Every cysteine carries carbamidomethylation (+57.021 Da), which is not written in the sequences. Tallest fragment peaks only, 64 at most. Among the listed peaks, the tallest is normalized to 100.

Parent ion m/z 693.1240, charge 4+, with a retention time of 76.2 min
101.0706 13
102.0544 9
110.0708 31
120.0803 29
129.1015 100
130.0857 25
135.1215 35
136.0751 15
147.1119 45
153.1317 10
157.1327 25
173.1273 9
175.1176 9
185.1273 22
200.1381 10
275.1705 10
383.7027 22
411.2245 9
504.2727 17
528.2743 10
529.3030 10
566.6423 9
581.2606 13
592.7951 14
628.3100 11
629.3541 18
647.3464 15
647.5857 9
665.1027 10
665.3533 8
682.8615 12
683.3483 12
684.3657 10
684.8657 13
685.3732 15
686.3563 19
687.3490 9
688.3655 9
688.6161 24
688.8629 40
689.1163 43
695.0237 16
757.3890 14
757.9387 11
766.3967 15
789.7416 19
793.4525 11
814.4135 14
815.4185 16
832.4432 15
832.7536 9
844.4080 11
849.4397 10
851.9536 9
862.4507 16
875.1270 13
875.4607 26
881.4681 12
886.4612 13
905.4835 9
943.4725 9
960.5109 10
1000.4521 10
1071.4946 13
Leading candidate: LAKERQEAEEAKEALLQASRDQKK - fairly confident
PTMs: none; Theoretical neutral mass: 2768.4781 Da; Explained intensity: 48%; Cleavages seen: 7 of 23; Protein match: Moesin (MSN, P26038); Organism: Homo sapiens; Neutral mass: 2768.467 Da; Order not fixed by the main ion series: L1-A2, K3-E9, K12-L16, Q17-D21, Q22-K23
Identified fragments:
101.0706 13 Imm-Q
102.0544 9 Imm-E
110.0708 31 n/a
120.0803 29 n/a
129.1015 100 y1-H2O
130.0857 25 y1-NH3
135.1215 35 n/a
136.0751 15 n/a
147.1119 45 y1
153.1317 10 n/a
157.1327 25 a2
173.1273 9 n/a
175.1176 9 n/a
185.1273 22 b2
200.1381 10 n/a
275.1705 10 n/a
383.7027 22 n/a
411.2245 9 n/a
504.2727 17 n/a
528.2743 10 b9²⁺
529.3030 10 y14³⁺
566.6423 9 n/a
581.2606 13 n/a
592.7951 14 b10²⁺
628.3100 11 b11²⁺
629.3541 18 n/a
647.3464 15 n/a
647.5857 9 n/a
665.1027 10 n/a
665.3533 8 n/a
682.8615 12 n/a
683.3483 12 n/a
684.3657 10 n/a
684.8657 13 n/a
685.3732 15 y12-NH3²⁺
686.3563 19 n/a
687.3490 9 n/a
688.3655 9 n/a
688.6161 24 precursor-H2O⁴⁺
688.8629 40 precursor-NH3⁴⁺
689.1163 43 precursor-NH3⁴⁺+i
695.0237 16 n/a
757.3890 14 n/a
757.9387 11 y13²⁺
766.3967 15 n/a
789.7416 19 b21³⁺
793.4525 11 y14²⁺
814.4135 14 n/a
815.4185 16 n/a
832.4432 15 n/a
832.7536 9 n/a
844.4080 11 n/a
849.4397 10 n/a
851.9536 9 n/a
862.4507 16 y22³⁺
875.1270 13 b23³⁺
875.4607 26 b23³⁺+i
881.4681 12 n/a
886.4612 13 n/a
905.4835 9 b16²⁺
943.4725 9 n/a
960.5109 10 y8
1000.4521 10 n/a
1071.4946 13 n/a

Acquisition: The analysed material came from Homo sapiens. Proteins were subjected to digestion with trypsin. Frag. method: HCD.